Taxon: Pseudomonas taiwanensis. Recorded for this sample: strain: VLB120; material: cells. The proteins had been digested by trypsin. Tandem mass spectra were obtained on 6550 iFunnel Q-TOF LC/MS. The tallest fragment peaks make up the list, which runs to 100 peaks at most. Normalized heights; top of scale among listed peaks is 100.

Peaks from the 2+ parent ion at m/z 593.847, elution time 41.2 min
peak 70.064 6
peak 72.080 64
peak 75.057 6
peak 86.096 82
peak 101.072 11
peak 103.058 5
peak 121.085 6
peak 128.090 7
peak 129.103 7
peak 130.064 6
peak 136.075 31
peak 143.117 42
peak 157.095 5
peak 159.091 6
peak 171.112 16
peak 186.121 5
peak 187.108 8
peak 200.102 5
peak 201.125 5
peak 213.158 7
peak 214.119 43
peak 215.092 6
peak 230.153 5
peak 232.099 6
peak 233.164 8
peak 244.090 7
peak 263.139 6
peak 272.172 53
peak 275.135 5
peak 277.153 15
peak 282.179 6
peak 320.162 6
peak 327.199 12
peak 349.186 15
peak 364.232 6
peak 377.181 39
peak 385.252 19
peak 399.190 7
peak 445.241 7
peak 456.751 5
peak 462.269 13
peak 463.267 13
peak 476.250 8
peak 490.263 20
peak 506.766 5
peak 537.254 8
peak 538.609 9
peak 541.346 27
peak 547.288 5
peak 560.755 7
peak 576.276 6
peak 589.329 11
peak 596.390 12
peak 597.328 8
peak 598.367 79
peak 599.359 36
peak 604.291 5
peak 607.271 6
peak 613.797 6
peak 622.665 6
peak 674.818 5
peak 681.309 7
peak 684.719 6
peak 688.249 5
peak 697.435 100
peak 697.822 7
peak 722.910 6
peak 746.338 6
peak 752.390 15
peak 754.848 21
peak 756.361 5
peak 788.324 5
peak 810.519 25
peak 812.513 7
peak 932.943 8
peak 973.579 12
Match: GGVYIVGGVIPR
Match confidence: 0.99
Other contenders: nothing close
Molecular formula: C55H91N15O14; Theoretical neutral mass: 1185.6870 Da; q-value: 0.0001; Protein match: Glucokinase (glk, A0ABR6V5D3); Taxon: Pseudomonas taiwanensis; Precursor neutral mass: 1185.679 Da; Order not shown by the fragments: G1-V3, G8-V9, P11-R12
Assigned peaks: 697.435 y7, 86.096 imm. L/I, 598.367 y6, 72.080 imm. V, 272.172 y2, 214.119 b3, 377.181 b4, 136.075 imm. Y, 541.346 y5, 810.519 y8, 490.263 b5, 385.252 y3, 277.153 internal-YI, 349.186 a4, 462.269 a5, 973.579 y9, 589.329 b6, 213.158 internal-IV, 320.162 internal-GVY, 70.064 imm. P, 263.139 internal-VY, 186.121 a3